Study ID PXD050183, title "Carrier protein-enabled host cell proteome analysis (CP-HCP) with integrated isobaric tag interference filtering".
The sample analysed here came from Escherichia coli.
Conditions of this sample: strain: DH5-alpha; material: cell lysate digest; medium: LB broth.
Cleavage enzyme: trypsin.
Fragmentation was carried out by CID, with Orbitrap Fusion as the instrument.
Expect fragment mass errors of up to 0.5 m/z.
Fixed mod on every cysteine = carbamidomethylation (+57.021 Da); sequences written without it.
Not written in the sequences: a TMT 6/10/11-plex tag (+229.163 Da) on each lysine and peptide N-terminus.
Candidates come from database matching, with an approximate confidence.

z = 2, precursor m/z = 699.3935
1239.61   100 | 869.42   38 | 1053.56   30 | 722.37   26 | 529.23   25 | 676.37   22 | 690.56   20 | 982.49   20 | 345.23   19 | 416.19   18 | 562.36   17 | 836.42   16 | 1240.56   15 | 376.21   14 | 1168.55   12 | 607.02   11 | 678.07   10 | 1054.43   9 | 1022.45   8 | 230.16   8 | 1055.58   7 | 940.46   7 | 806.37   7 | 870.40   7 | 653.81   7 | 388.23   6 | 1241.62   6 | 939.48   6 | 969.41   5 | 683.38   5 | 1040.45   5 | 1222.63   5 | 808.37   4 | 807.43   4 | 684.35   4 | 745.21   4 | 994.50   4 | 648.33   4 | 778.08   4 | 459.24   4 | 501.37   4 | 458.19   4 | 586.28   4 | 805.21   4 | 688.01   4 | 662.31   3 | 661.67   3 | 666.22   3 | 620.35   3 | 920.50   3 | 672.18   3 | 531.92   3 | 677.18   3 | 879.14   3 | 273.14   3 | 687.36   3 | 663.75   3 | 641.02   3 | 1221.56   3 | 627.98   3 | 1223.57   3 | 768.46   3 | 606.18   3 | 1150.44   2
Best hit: DALFCWK
Est. probability: 0.99
Modified residues: only the fixed ones
Monoisotopic mass: 1396.7579 Da
Error: +10.4 ppm
Explained intensity: 51%
From protein: Bifunctional purine biosynthesis protein PurH (purH, Q8X611)
Taxon: Escherichia coli
Precursor neutral mass: 1396.772 Da
Residues the ladder does not order: none
Peak identities:
869.42,y4
1053.56,y6
722.37,y3
529.23,b3
676.37,b4
690.56,p-18(2+)
982.49,y5
345.23,b1
416.19,b2
562.36,y2
836.42,b5
376.21,y1
1054.43,y6 13C
1022.45,b6
870.40,y4 13C
388.23,a2
808.37,a5
994.50,a6
648.33,a4
501.37,a3
677.18,b4 13C